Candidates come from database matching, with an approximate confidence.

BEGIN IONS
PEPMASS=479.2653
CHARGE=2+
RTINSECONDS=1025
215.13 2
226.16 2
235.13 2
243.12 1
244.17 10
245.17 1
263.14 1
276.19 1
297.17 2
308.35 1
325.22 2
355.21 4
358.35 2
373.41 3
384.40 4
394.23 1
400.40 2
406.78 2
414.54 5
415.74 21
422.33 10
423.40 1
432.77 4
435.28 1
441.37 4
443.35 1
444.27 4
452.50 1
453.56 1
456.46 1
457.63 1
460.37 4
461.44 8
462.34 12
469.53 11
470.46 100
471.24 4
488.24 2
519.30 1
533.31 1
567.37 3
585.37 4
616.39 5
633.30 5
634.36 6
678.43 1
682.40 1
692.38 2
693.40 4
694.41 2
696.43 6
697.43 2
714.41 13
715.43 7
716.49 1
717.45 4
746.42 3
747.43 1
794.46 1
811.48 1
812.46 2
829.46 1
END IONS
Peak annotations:
mz,ion
244.17,y2 +PK
616.39,y5 +KDE
585.37,b5
714.41,b6 +E
355.21,y3-H2O
325.22,b3-NH3
567.37,b5-H2O
696.43,b6-H2O
470.46,p-H2O^2
Suggested sequence: ELVKDEPK
P(correct): 99%
Alternatives: n/a
Monoisotopic mass: 956.5179 Da
Mass error: -1.9 ppm
Explained intensity: 46%
Backbone bonds with an ion: 3 of 7
Protein match: Ion-translocating oxidoreductase complex subunit C (rnfC, A0A1M6EGY8)
Observed mass: 956.516 Da
Residues whose order the peaks leave open: E1-V3, K4-D5, P7-K8

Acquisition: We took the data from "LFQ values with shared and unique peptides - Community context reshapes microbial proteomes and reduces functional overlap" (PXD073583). Conditions of this sample: medium: YCFA medium. The peptides result from digestion with trypsin. Frag. method: CID. Expect fragment mass errors of up to 0.5 m/z.